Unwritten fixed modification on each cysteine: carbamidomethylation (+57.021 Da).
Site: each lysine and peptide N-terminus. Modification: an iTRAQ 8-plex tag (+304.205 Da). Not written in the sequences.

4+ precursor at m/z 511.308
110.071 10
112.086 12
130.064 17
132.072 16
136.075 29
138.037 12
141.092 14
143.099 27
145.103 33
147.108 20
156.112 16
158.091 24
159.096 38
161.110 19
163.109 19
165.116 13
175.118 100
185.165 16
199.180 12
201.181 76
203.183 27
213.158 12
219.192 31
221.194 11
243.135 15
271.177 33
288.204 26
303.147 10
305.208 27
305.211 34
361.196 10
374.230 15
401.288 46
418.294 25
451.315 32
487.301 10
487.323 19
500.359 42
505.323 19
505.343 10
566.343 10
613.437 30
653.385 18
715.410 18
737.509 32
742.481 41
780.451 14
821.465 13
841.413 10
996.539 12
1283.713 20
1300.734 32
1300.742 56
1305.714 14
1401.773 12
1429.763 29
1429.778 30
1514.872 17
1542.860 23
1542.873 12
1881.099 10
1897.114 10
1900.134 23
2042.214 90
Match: KYREDELVILR
Estimated probability: 99%
Mods: only the fixed ones; Bond coverage: 7 of 10; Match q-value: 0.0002; Precursor neutral mass: 2041.203 Da; Order not shown by the fragments: Y2-D5
Labelled peaks:
ion	m/z
y1+	175.118
prec+	2042.214
b5+	1300.742
y3+	401.288
y4+	500.359
y6+	742.481
intact tag	305.211
y2-NH3+	271.177
b1+	737.509
b6+	1429.778
y5+	613.437
immonium Y	136.075
y2+	288.204
y1-NH3+	158.091
b5-NH3+	1283.713
b6++	715.410
a7+	1514.872
y10+	1305.714
b8++	821.465
immonium R-NH3	112.086
b7+	1542.873

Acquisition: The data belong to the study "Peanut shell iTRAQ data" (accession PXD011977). Sample: Arachis hypogaea. Recorded for this sample: run type: fraction series; material: shell; extract: high-pH reversed-phase peptide fraction; itraq channels: mixed treatment conditions. Peptides were produced with trypsin as the protease. Instrument = TripleTOF 5600.